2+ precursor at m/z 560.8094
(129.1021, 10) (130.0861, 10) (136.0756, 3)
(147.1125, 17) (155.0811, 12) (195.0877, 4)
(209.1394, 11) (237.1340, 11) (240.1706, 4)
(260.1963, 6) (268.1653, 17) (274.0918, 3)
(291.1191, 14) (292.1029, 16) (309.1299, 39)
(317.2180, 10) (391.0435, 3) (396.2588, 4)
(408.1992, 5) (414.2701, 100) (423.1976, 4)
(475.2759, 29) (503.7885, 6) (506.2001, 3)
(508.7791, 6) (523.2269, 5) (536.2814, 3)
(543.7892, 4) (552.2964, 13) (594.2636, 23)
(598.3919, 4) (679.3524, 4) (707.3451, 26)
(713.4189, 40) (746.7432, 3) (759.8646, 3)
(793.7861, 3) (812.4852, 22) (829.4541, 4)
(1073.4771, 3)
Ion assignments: 147.11 = y1, 260.20 = y2, 317.22 = y3, 414.27 = y4, 598.39 = y6, 713.42 = y7, 812.49 = y8, 475.28 = y9^2, 503.79 = y10^2, 309.13 = b3, 408.20 = b4, 523.23 = b5, 594.26 = b6, 707.35 = b7, 129.10 = y1-H2O, 130.09 = y1-NH3, 396.26 = y4-H2O, 291.12 = b3-H2O, 292.10 = b3-NH3, 506.20 = b5-NH3, 679.35 = a7, 552.30 = precursor-NH3^2, 155.08 = PG internal, 195.09 = GH internal, 209.14 = HV-CO internal, 237.13 = HV internal, 268.17 = IPG internal, 423.20 = HVDA internal
Match: NGHVDAIPGIK
Confidence: firm, 99%
Could also be: none close
Mods: none
Mass error: +0.5 ppm
Intensity explained: 92%
Backbone bonds with an ion: 10 of 10
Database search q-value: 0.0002
Protein match: Phosphate ABC transporter substrate-binding protein (THSYN_05760, A0A2K8U645)
Position in protein: 287-297
Organism: Candidatus Thiodictyon
Neutral mass: 1119.604 Da

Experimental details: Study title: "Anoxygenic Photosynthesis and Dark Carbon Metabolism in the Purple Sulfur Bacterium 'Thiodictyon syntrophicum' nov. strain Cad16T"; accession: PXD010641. This sample is of Candidatus Thiodictyon syntrophicum str. Cad16 origin. Conditions of this sample: strain: Cad16T; genome: GCA_002813775.1; material: cells from in situ dialysis bag culture; medium: autotrophic Pfennig's medium II; setting: Lake Cadagno chemocline, in situ. Protease: trypsin. Tandem mass spectra were obtained on Q Exactive by means of HCD fragmentation.